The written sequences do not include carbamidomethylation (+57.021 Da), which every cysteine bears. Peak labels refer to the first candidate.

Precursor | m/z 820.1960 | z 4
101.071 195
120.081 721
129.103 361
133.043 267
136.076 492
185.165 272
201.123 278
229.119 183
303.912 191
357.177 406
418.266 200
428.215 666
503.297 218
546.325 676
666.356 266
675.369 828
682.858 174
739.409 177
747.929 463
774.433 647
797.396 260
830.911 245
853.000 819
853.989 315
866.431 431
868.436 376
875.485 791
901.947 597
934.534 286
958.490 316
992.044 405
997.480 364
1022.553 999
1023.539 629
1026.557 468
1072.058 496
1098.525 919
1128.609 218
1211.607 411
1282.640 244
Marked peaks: 418.266 [y4], 546.325 [y6 +GA], 675.369 [y7 +E], 774.433 [y8 +V], 875.485 [y9 +T], 1022.553 [y10 +F], 747.929 [b14(2+)], 853.000 [b16(2+) +PL], 934.534 [b17(2+) +Y], 992.044 [b18(2+) +D], 1072.058 [b19(2+) +C], 1128.609 [b20(2+) +I], 129.103 [y1-18], 201.123 [y4-17(2+)], 120.081 [Imm-F], 133.043 [Imm-C(cam)], 136.076 [Imm-Y]
Likeliest peptide: KLVAEVSLKNPLSDPLYDCIFTVEGAGLTK
Confidence: 90%
Other contenders: none
Molecular formula: C148H241N35O46S
Precursor error: +7.1 ppm
Bond coverage: 11 of 29
Protein: Protein-glutamine gamma-glutamyltransferase 2 (Tgm2, P21981)
Protein positions: 601-630
Protein's organism: Mus musculus
Stretches of unproven order: K1-D14, P15-L16, G25-A26, G27-K30
Likely co-fragmented peptide: DLQALTEAMYTNLR [z=2] - 229.119 [b2], 357.177 [b3], 428.215 [b4], 503.297 [y4], 666.356 [y5], 797.396 [y6], 868.436 [y7], 997.480 [y8], 1098.525 [y9], 1211.607 [y10], 1282.640 [y11]

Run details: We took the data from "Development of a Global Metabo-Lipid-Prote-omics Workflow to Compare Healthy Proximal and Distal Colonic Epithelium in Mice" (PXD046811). organism=Mus musculus. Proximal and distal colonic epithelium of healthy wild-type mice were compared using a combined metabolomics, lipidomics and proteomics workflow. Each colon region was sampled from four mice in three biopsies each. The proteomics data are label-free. Conditions of this sample: genotype: wild type; health: healthy. The proteins underwent trypsin digestion. Acquisition details: instrument Q Exactive HF-X, fragmentation HCD.